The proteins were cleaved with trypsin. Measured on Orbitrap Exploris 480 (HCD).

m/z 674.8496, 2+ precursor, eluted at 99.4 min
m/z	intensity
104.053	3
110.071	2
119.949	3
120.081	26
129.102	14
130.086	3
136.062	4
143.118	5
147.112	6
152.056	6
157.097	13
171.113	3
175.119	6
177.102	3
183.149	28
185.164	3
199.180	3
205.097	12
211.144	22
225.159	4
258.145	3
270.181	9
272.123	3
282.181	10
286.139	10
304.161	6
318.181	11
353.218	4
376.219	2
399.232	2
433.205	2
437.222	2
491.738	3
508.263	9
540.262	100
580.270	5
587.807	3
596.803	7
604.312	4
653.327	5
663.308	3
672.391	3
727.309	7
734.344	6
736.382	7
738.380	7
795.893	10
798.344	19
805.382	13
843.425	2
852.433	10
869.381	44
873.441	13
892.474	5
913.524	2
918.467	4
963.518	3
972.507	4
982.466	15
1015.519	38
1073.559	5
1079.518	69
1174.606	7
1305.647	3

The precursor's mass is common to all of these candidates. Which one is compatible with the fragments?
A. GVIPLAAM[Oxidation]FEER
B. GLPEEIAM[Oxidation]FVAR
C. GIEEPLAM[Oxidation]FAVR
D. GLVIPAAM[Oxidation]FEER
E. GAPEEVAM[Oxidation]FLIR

GVIPLAAM[Oxidation]FEER, choice A. Tally of matched b and y ions: 14 for A, 2 for B, 2 for C, 11 for D and 1 for E.

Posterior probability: 99%
Ion assignments: 104.05 [M immonium]; 120.08 [F immonium]; 129.10 [a2]; 157.10 [b2]; 175.12 [y1]; 183.15 [int. IP-CO]; 211.14 [int. IP]; 270.18 [b3]; 282.18 [int. PLA]; 304.16 [y2]; 353.22 [int. PLAA]; 433.21 [y3]; 491.74 [y8²⁺]; 508.26 [y9-CH4SO²⁺]; 540.26 [y9²⁺]; 580.27 [y4]; 596.80 [y10²⁺]; 663.31 [y5-CH4SO]; 727.31 [y5]; 734.34 [y6-CH4SO]; 798.34 [y6]; 805.38 [y7-CH4SO]; 869.38 [y7]; 918.47 [y8-CH4SO]; 982.47 [y8]; 1015.52 [y9-CH4SO]; 1079.52 [y9]
Likely co-fragmented peptide: FGILDGLMTTVHSTTATQK (3+, m/z 674.35): 147.11 [y1]; 205.10 [b2]; 318.18 [b3]; 376.22 [y3]; 736.38 [y7]; 873.44 [y8]; 972.51 [y9]; 1073.56 [y10]; 1174.61 [y11]; 1305.65 [y12]